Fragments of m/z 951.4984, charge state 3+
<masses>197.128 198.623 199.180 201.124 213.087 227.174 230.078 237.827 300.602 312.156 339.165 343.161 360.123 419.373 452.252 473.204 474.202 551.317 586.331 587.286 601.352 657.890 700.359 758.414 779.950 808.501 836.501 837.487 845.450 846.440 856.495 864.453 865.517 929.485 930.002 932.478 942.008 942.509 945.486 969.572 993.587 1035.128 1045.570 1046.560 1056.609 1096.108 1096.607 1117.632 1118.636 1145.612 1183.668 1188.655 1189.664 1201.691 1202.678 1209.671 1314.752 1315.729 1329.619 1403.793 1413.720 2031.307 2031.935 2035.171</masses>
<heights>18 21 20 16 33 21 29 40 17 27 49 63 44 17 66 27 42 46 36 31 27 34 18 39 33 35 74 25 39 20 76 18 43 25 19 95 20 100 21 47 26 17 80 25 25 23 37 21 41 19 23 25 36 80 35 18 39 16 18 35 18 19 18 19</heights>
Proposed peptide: FDDGQVPEHLLHALACLQGPGVAPVLR 0.60
Neutral mass: 2851.473 Da
Assignments:
808.501,y8+
865.517,y9+
993.587,y10+
1209.671,y12+
1096.108,y21++
945.486,p-H2O+++
1096.607,y21++ M+1

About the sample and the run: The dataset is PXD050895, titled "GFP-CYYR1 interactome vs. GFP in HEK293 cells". The biological material was derived from Homo sapiens. The sample was digested using trypsin. Instrument used: Q Exactive HF-X. Fragmentation used: HCD.